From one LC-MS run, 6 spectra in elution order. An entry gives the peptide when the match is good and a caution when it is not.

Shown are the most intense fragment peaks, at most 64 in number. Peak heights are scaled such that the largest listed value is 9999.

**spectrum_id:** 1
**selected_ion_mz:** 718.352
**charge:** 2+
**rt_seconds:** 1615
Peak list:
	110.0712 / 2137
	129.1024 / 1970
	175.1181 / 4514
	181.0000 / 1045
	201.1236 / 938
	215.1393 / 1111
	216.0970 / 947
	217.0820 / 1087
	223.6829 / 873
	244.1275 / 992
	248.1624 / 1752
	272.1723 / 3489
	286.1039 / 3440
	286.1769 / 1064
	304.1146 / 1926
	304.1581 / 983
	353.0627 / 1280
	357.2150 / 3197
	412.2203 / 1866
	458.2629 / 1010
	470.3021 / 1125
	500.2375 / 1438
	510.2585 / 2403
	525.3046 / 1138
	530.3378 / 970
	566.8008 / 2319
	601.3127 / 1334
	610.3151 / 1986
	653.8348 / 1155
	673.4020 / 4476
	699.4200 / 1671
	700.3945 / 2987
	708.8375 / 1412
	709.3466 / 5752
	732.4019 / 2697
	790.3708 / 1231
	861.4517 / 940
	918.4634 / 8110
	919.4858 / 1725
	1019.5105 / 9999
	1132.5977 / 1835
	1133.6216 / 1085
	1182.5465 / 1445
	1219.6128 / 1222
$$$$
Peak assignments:
530.34,y4
732.40,y6
861.45,y7
918.46,y8
1019.51,y9
510.26,y9 2+
1132.60,y10
566.80,y10 2+
1219.61,y11
610.32,y11 2+
653.83,y12 2+
217.08,b2
304.11,b3
129.10,y1-H2O
601.31,y11-H2O 2+
286.10,b3-H2O
500.24,b5-H2O
709.35,precursor-H2O 2+
201.12,int. SL
215.14,int. LT
Interpretation: ESSLTGESDQVRK
Assignment confidence: confident, 99%
Lower-ranked matches: -
Cleavages seen: 8 of 12
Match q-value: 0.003
Precursor neutral mass: 1434.689 Da

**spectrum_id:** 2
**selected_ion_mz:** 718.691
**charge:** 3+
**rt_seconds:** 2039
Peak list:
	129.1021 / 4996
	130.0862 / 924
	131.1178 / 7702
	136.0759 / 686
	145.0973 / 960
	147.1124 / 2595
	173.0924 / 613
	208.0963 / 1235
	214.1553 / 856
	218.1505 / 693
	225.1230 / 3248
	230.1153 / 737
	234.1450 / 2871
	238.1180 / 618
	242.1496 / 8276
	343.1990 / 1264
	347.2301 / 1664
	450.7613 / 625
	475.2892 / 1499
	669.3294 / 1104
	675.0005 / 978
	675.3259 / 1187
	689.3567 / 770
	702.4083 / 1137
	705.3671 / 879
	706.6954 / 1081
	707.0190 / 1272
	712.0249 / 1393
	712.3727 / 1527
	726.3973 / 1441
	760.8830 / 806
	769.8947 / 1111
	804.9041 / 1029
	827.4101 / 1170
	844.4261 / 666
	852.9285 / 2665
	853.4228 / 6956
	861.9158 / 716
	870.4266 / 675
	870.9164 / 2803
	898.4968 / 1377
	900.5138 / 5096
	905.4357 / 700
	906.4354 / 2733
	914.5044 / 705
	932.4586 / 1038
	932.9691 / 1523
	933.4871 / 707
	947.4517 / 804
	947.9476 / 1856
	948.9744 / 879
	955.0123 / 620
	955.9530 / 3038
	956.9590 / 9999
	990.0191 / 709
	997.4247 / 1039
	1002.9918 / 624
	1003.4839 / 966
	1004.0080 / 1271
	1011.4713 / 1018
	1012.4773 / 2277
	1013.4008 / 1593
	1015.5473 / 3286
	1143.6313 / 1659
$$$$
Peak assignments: -
Interpretation: unidentified
Precursor neutral mass: 2153.051 Da

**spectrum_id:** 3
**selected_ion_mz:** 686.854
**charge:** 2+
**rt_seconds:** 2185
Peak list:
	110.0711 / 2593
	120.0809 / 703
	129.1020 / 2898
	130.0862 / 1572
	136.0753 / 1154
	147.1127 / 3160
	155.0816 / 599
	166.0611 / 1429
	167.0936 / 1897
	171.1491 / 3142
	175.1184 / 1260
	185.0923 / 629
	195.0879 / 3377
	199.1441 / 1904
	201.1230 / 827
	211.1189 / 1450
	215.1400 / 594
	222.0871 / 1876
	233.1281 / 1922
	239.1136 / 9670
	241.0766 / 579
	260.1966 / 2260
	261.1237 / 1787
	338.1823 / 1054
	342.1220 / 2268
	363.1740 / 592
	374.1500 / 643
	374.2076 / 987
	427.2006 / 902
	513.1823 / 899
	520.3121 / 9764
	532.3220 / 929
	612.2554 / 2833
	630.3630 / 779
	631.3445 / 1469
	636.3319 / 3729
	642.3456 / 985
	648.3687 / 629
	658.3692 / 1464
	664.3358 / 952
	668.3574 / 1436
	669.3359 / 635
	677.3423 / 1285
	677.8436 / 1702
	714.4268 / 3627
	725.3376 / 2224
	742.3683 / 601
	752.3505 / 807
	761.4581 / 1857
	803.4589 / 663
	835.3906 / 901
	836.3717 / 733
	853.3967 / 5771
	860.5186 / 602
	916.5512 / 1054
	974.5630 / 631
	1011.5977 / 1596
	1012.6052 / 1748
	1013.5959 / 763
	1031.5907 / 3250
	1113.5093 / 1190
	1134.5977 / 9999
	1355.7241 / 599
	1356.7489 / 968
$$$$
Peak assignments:
147.11,y1
260.20,y2
520.31,y4
648.37,y5
761.46,y6
860.52,y7
974.56,y8
1031.59,y9
1134.60,y10
636.33,y11 2+
239.11,b2
342.12,b3
513.18,b5
612.26,b6
725.34,b7
363.17,b7 2+
853.40,b8
427.20,b8 2+
1113.51,b10
129.10,y1-H2O
130.09,y1-NH3
631.34,y5-NH3
835.39,b8-H2O
836.37,b8-NH3
211.12,a2
677.84,precursor-H2O 2+
233.13,int. PY-CO
241.08,int. HC
261.12,int. PY
374.15,int. CGNV
374.21,int. PYL
110.07,Imm-H
136.08,Imm-Y
Interpretation: THCGNVLQPYLK
Assignment confidence: confident, 99%
Lower-ranked matches: -
Cleavages seen: 10 of 11
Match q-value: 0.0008
Precursor neutral mass: 1371.693 Da

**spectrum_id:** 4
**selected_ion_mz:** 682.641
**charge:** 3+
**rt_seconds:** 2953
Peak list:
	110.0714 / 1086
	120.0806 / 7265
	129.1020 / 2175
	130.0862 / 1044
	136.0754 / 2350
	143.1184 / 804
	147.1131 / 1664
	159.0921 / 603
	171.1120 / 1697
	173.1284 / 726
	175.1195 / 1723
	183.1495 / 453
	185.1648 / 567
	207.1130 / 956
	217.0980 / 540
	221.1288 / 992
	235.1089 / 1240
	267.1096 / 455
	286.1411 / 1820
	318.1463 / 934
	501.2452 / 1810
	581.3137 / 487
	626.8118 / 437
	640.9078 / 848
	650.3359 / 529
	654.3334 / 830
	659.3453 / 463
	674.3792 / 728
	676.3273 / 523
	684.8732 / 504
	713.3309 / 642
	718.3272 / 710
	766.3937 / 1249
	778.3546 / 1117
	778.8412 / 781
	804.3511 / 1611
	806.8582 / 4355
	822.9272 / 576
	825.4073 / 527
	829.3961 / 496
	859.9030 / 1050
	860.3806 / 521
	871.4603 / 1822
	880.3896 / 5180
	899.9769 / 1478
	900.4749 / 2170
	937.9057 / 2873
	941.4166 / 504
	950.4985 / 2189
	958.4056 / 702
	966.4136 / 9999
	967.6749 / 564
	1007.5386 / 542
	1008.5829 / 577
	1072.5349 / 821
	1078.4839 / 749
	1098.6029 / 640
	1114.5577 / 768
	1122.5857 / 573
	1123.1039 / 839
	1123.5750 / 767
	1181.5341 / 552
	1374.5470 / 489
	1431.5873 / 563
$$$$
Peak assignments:
175.12,y1
501.25,y3
804.35,y6
778.35,y12 2+
806.86,y13 2+
880.39,y14 2+
937.91,y15 2+
966.41,y16 2+
171.11,b2
286.14,b3
1078.48,b10
143.12,a2
120.08,Imm-F
136.08,Imm-Y
Interpretation: IGDFGMSRDVYSTDYYR at M+1
Assignment confidence: confident, 99%
Lower-ranked matches: -
Cleavages seen: 9 of 16
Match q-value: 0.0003
Precursor neutral mass: 2044.901 Da (M+1 peak)

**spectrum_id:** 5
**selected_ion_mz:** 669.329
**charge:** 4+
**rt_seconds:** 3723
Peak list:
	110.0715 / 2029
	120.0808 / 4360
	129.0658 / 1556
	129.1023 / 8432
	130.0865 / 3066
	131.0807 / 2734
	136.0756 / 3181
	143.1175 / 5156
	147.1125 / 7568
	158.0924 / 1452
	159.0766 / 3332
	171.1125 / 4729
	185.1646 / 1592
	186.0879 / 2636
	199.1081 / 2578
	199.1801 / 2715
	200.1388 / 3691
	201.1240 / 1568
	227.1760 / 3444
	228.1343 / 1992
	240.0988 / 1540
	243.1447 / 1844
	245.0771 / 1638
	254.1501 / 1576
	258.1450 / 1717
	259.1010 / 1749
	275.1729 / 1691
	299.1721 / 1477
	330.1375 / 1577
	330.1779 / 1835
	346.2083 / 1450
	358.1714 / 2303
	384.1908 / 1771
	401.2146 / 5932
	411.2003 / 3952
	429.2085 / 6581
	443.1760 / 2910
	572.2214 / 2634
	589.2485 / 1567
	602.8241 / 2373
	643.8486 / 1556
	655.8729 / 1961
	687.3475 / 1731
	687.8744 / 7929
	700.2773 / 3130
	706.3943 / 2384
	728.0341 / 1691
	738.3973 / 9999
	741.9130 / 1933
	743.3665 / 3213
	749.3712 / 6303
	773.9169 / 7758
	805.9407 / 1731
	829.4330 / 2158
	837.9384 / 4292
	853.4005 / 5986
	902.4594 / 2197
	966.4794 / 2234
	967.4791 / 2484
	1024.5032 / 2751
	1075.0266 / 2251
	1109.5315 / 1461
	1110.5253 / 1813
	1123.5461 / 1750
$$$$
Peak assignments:
147.11,y1
275.17,y2
346.21,y3
602.82,y10 2+
687.87,y12 2+
738.40,y13 2+
773.92,y14 2+
837.94,y15 2+
902.46,y16 2+
1024.50,y18 2+
1075.03,y19 2+
1123.55,y20 2+
749.37,y20 3+
159.08,b2
330.14,b5
429.21,b6
129.10,y1-H2O
130.09,y1-NH3
258.15,y2-NH3
655.87,y12-CH4SO 2+
706.39,y13-CH4SO 2+
741.91,y14-CH4SO 2+
805.94,y15-CH4SO 2+
829.43,y15-NH3 2+
411.20,b6-H2O
131.08,a2
401.21,a6
143.12,int. GL-CO
171.11,int. GL
199.11,int. PT
245.08,int. DE
254.15,int. GVP
358.17,int. QATG
443.18,int. PTDE
572.22,int. PTDEE
700.28,int. PTDEEQ
Interpretation: ASGGGVPTDEEQATGLEREIM[+15.9949]IAAQK
Assignment confidence: confident, 99%
Lower-ranked matches: -
Cleavages seen: 14 of 25
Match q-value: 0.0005
Precursor neutral mass: 2673.287 Da

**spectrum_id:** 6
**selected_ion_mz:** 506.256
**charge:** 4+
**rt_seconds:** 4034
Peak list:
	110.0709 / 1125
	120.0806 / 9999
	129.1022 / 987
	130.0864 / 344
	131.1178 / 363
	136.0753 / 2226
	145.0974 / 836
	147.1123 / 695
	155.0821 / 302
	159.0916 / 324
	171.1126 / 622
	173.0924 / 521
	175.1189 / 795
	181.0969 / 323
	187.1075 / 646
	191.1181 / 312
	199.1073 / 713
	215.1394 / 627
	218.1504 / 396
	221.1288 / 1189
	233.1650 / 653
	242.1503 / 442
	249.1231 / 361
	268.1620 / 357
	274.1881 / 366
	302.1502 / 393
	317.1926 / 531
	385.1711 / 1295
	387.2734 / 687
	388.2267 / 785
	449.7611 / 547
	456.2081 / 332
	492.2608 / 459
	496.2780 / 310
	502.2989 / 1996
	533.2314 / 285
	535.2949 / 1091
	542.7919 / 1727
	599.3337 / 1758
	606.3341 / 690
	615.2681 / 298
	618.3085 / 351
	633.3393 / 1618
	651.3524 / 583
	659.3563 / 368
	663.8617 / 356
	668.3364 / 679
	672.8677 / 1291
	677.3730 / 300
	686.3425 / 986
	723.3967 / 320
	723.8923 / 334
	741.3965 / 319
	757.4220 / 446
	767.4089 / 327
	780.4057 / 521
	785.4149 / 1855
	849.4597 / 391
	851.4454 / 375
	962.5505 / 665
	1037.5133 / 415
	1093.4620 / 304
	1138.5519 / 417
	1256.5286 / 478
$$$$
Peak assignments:
175.12,y1
274.19,y2
387.27,y3
502.30,y4
633.34,y5
780.41,y6
851.45,y7
1037.51,y9
1138.55,y10
618.31,y11 2+
686.34,b6
785.41,b7
492.26,b9 2+
668.34,b6-H2O
767.41,b7-H2O
757.42,a7
145.10,int. TA-CO
155.08,int. TA-H2O
171.11,int. PT-CO
173.09,int. TA
181.10,int. PT-H2O
199.11,int. PT
385.17,int. PTAD
456.21,int. PTADA
120.08,Imm-F
Interpretation: EGRIETVPTADAFMDLVR at M+2
Assignment confidence: fairly confident, 90%
Lower-ranked matches: -
Cleavages seen: 11 of 17
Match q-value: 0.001
Precursor neutral mass: 2020.995 Da (M+2 peak)

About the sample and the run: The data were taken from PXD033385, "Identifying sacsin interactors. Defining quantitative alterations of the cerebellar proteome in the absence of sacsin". The study covers Homo sapiens and Mus musculus. Mouse cerebellum lysed in 8 M urea, in-solution trypsin digestion, label-free nLC-ESI-MS/MS on Orbitrap Exploris 480; sacsin immunoprecipitation eluates from differentiated SH-SY5Y cells analysed on Q Exactive HF. The sample: strain: C57BL/6; material: cerebellum; genotype: wild type; extract: whole tissue lysate (8 M urea); method: Orbitrap Exploris 480. Cleaved with trypsin. Fragmentation used: HCD.